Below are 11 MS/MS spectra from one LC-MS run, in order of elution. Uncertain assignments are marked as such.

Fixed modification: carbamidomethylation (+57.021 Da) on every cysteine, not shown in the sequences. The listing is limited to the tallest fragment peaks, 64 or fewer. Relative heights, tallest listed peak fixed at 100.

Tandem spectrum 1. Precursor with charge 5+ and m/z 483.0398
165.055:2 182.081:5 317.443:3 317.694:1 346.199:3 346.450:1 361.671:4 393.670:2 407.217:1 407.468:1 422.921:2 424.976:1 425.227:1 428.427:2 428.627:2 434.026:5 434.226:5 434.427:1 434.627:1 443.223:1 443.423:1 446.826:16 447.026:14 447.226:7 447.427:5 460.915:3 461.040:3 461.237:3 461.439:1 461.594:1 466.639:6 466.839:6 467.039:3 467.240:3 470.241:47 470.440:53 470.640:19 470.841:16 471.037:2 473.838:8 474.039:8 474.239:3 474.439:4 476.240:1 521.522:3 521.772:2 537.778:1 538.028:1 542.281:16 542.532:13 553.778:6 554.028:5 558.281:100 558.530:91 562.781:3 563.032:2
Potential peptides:
1) RIVISRRRNDDEDAKEEM[+15.9949]Y, tentative, 60%
Peaks accounted for: y1 at 182.081, y6-CH4SO++ at 361.671, y6++ at 393.670, b10+++ at 422.921, prec-CH4SO^5 at 470.241, prec-CH4SO^5 13C at 470.440, prec-CH4SO^5 13C2 at 470.640, prec-CH4SO^5 13C3 at 470.841

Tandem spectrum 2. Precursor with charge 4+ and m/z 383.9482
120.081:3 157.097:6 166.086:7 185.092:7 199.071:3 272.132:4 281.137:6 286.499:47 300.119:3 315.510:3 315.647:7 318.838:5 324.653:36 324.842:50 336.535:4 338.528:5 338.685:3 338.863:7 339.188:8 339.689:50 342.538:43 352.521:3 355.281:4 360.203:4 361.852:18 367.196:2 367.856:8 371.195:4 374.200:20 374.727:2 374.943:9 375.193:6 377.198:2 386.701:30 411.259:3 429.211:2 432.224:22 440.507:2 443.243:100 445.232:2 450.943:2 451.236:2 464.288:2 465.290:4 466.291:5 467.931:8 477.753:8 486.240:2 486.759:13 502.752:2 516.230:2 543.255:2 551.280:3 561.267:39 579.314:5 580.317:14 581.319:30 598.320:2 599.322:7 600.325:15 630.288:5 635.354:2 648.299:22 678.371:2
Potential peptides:
1) TKVRGDDISELHY, good, 90%
Mods: none
Precursor mass error: +0.4 ppm
Peaks accounted for: y4-H2O++ at 272.132, y4++ at 281.137, y5-H2O++ at 315.647, y5++ at 324.653, b9+++ at 324.842, b10+++ at 367.856, b7++ at 386.701, y3 at 432.224, b8++ at 443.243, b12+++ at 451.236, b9-H2O++ at 477.753, b9++ at 486.759, y4-H2O at 543.255, b10++ at 551.280, y4 at 561.267, y5-H2O at 630.288, y5 at 648.299

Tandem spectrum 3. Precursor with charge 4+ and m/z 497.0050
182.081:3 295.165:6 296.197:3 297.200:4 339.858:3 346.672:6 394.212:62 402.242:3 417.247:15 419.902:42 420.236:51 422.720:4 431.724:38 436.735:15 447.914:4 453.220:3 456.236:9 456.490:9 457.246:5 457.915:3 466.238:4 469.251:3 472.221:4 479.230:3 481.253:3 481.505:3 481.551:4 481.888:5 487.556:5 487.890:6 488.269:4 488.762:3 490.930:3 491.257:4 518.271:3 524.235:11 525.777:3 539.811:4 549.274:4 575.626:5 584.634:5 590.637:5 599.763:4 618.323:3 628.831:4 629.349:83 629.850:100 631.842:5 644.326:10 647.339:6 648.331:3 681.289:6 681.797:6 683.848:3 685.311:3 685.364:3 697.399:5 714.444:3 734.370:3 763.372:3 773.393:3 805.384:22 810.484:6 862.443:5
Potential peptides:
1) RDFVTADGRFKPEAGRY, good, 90%
Mods: none
Precursor mass error: -0.3 ppm
Peaks accounted for: y1 at 182.081, y6++ at 346.672, y10+++ at 394.212, y12+++ at 456.236, y4 at 466.238, b4 at 518.271, b11++ at 647.339, y11++ at 648.331, y12++ at 683.848, y13++ at 734.370, b7 at 805.384

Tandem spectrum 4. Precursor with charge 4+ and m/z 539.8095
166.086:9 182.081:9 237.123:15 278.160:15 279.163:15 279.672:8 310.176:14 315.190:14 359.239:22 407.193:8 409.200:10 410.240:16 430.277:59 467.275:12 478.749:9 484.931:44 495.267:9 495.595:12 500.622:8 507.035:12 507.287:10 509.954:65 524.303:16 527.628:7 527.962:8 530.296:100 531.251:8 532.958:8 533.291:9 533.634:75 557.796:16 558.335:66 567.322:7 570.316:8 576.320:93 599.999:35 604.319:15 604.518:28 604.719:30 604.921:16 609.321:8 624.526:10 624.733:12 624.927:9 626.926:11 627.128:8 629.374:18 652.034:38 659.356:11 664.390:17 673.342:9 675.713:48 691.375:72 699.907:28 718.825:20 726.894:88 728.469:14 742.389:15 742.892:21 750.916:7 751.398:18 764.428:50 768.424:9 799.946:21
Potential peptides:
1) KTSLSKEVRGAAVAEAQARAL, good, 90%
Mods: none
Precursor mass error: +0.7 ppm
Peaks accounted for: y5++ at 279.672, y6++ at 315.190, y3 at 359.239, b12+++ at 410.240, y4 at 430.277, b15+++ at 509.954, b16+++ at 533.634, y5 at 558.335, b17+++ at 576.320, b18+++ at 599.999, y6 at 629.374, b19+++ at 652.034, b13++ at 664.390, b20+++ at 675.713, b14++ at 699.907, b15++ at 764.428, b16++ at 799.946

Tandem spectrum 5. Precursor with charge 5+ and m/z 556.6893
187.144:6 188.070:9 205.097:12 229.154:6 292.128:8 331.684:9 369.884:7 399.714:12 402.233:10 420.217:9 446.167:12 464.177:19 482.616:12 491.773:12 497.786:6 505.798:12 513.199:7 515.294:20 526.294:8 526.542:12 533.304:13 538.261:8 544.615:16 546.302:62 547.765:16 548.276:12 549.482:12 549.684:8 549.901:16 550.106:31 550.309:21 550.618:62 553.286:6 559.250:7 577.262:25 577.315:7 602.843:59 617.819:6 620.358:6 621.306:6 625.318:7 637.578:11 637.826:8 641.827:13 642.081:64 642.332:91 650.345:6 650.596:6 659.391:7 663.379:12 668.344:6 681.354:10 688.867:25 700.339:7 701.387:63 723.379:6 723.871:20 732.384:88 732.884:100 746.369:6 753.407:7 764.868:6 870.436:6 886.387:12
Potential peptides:
1) SKSAFEKLDKVFGTATTESEQKKGY, tentative, 60%
Peaks accounted for: y7++ at 420.217, prec-NH3^5 at 553.286, y10-NH3++ at 577.262, y11++ at 621.306, y13++ at 700.339, y14-H2O++ at 764.868

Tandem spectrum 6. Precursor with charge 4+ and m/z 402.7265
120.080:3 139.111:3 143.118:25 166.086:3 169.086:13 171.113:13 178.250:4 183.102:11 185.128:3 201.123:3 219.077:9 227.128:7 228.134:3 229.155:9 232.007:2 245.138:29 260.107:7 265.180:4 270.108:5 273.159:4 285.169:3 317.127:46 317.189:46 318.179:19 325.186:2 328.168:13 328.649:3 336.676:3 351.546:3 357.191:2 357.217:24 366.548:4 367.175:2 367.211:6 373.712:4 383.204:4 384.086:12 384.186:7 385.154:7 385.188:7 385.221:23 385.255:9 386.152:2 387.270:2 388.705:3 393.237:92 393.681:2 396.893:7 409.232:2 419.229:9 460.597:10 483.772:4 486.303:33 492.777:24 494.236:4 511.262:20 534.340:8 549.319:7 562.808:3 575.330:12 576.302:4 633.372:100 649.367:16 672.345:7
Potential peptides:
1) DLRVSGKDLIQNHL, good, 90%
Mods: none
Precursor mass error: -1.4 ppm
Peaks accounted for: a2 at 201.123, b10+++ at 366.548, b3-H2O at 367.211, y3 at 383.204, b3 at 385.221, b11+++ at 409.232, y12+++ at 460.597, b9-H2O++ at 483.772, b9++ at 492.777, y4-NH3 at 494.236, y4 at 511.262, b10++ at 549.319, y10++ at 562.808

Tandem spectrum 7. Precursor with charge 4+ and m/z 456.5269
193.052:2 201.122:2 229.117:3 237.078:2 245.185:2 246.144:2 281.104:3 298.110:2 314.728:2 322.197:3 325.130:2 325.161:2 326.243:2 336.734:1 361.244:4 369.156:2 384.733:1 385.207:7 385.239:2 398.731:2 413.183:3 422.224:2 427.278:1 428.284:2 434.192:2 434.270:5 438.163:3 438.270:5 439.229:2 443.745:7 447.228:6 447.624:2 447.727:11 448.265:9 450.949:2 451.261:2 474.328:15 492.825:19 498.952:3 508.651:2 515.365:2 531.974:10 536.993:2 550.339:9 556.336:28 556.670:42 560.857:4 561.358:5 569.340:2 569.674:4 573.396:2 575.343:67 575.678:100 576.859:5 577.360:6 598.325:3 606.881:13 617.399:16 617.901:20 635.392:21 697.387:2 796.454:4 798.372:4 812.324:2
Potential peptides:
1) VGGSTRIPAVQEIVRKL, good, 90%
Mods: none
Precursor mass error: -0.2 ppm
Peaks accounted for: y5++ at 314.728, y7-H2O++ at 434.270, y4 at 515.365, y15+++ at 556.336, y15+++ 13C at 556.670, y16+++ at 575.343, y16+++ 13C at 575.678, y10++ at 576.859, y10++ 13C at 577.360, b12++ at 598.325

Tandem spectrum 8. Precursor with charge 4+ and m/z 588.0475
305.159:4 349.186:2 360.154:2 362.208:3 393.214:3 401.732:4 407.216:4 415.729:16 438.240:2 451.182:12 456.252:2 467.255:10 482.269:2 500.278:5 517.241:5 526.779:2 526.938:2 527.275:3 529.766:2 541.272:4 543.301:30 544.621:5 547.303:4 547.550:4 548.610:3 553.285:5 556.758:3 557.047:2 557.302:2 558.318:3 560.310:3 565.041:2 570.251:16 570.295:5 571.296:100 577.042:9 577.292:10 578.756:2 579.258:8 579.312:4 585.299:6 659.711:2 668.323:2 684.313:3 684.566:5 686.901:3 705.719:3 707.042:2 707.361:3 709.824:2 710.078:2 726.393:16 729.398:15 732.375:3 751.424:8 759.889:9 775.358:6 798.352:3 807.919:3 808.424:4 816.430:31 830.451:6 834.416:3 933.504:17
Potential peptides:
1) TPRTEPGFKERVEDAFQRW, good, 90%
Mods: none
Precursor mass error: -2.2 ppm
Peaks accounted for: b4-H2O at 438.240, b4 at 456.252, y8-NH3++ at 517.241, a5 at 557.302, b5 at 585.299, y10++ at 668.323, y5 at 707.361, y11++ at 732.375, y13++ at 834.416

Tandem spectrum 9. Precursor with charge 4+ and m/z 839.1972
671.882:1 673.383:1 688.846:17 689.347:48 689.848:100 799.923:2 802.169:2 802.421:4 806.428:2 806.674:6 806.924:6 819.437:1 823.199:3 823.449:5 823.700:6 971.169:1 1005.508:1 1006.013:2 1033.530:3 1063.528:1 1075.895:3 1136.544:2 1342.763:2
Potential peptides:
1) KKVDSVIIAKM[+15.9949]DGTENEHPEIEVKGFPTIL, tentative, 60%
Peaks accounted for: y12++ at 671.882, prec-CH4SO++++ at 823.199, prec-CH4SO++++ 13C at 823.449, prec-CH4SO++++ 13C2 at 823.700, b26+++ at 971.169, y18++ at 1005.508, y18++ 13C at 1006.013, y29+++ at 1075.895, y20++ at 1136.544, y12 at 1342.763

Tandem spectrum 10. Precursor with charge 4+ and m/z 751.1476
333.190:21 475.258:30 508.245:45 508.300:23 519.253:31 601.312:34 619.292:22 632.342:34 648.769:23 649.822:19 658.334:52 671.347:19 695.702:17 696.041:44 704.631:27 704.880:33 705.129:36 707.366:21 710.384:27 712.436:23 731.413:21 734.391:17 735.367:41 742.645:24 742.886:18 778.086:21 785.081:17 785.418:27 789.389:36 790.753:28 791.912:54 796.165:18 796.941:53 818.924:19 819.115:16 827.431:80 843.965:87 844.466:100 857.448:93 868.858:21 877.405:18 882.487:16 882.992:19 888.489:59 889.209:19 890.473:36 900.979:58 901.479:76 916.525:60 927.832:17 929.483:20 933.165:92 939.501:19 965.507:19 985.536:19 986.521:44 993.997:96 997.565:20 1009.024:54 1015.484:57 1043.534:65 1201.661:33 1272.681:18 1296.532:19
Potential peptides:
1) SNAIRESVKSENPGIAFGEVGKVIGEKW, firm, 99%
Mods: none
Precursor mass error: -1.9 ppm
Peaks accounted for: y2 at 333.190, y9++ at 508.300, y4 at 519.253, b11++ at 601.312, y5 at 632.342, b12-NH3++ at 649.822, b12++ at 658.334, b6 at 671.347, y13++ at 710.384, y6 at 731.413, b14++ at 735.367, b23+++ at 790.753, b15++ at 791.912, b16-NH3++ at 818.924, b16++ at 827.431, y16++ at 843.965, y16++ 13C at 844.466, b8 at 857.448, b26+++ at 890.473, y8 at 916.525, b18++ at 929.483, b27+++ at 933.165, y18++ at 965.507, b9 at 985.536, b19++ at 993.997, y19++ at 1009.024, b20++ at 1043.534, y11 at 1201.661

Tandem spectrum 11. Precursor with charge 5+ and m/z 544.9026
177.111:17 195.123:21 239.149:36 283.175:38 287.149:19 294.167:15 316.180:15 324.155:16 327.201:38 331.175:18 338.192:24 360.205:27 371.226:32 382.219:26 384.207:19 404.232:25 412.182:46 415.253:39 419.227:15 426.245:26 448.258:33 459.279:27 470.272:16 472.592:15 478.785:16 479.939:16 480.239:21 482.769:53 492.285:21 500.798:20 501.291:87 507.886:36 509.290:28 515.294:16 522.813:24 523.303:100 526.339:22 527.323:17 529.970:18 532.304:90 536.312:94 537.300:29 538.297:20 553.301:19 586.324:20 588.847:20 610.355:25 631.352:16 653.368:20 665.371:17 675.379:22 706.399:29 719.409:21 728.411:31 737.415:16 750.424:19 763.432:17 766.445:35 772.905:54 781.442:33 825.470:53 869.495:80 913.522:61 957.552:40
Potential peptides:
1) ARYPELRELSLSEIVSQIGTRRF, tentative, 60%
Peaks accounted for: b12+++ at 472.592, y8++ at 482.769, y9-H2O++ at 523.303, y9++ at 532.304, b14+++ at 553.301, b15+++ at 586.324, y10++ at 588.847, y11++ at 653.368, b13++ at 772.905

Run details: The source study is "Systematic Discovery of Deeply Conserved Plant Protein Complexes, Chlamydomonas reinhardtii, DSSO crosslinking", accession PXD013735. The sample was sourced from Chlamydomonas reinhardtii. The sample: run type: fraction series; strain: UTEX 90; material: whole-cell native extract; treatment: DSSO crosslinking (0.5 mM, 1 hour); extract: size exclusion chromatography fraction of native extract; fraction: SEC fraction 16. Proteins were cut into peptides with chymotrypsin. Mass spectrometer Orbitrap Fusion Lumos, fragmentation CID.